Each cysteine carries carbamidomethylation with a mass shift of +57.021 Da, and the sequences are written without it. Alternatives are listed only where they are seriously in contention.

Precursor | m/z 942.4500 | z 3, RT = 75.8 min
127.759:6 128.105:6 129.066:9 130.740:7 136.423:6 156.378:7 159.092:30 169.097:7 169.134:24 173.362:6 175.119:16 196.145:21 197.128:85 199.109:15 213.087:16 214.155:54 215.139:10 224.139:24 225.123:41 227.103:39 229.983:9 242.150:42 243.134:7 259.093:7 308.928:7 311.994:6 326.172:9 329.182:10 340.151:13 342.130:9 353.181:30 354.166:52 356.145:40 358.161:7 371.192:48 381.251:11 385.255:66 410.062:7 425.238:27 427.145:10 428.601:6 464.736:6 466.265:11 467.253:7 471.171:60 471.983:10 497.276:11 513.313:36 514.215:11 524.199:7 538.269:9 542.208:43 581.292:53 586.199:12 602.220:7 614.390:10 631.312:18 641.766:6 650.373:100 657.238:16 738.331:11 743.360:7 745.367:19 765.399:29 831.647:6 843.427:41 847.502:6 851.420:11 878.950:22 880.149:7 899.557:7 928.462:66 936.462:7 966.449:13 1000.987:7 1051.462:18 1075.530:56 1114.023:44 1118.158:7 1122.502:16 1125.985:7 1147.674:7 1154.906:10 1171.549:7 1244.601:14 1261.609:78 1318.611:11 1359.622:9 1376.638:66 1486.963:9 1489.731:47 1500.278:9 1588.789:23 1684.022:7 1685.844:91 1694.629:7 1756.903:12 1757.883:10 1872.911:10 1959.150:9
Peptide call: QLELDPEEDAPVLDWFYDHQPLR (0.99)
Formula: C129H185N31O41
Error: -2.2 ppm
Bond coverage: 19 of 22
Measured neutral mass: 2824.328 Da
Annotation:
159.092,imm(W)
169.097,AP internal
169.134,PV-CO internal
175.119,y(1)
197.128,PV internal
199.109,PE-CO internal
213.087,DP internal
214.155,a(2)
215.139,LE-CO internal
224.139,b(2)-H2O
225.123,b(2)-NH3
227.103,PE internal
242.150,b(2)
243.134,LE internal
259.093,EE internal
326.172,LDP internal
340.151,ELD-H2O internal
342.130,DPE internal
353.181,b(3)-H2O
354.166,b(3)-NH3
356.145,PEE internal
358.161,ELD internal
371.192,b(3)
381.251,APVL internal
385.255,y(3)
425.238,PVLD internal
464.736,y(7)(2+)
466.265,b(4)-H2O
467.253,b(4)-NH3
471.171,DPEE internal
513.313,y(4)
538.269,y(8)(2+)
542.208,PEEDA internal
581.292,b(5)-H2O
631.312,y(9)(2+)
650.373,y(5)
745.367,y(11)(2+)
765.399,y(6)
843.427,y(13)(2+)
878.950,y(14)(2+)
928.462,y(7)
936.462,y(15)(2+)
1000.987,y(16)(2+)
1051.462,b(9)-H2O
1075.530,y(8)
1114.023,y(18)(2+)
1122.502,b(10)-H2O
1171.549,y(19)(2+)
1261.609,y(9)
1318.611,b(12)-H2O
1359.622,y(10)-NH3
1376.638,y(10)
1489.731,y(11)
1588.789,y(12)
1685.844,y(13)

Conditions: Source organism: Homo sapiens. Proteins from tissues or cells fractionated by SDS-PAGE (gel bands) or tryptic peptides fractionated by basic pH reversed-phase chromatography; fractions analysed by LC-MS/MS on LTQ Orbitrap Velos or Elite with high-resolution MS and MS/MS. Sample details: clinical group: histologically normal; time: adult; material: CD4+ T cells; extract: basic reversed-phase peptide fractionation; method: basic reversed-phase fractionation, LTQ Orbitrap Elite; fraction: 09. The experiment used HCD for fragmentation.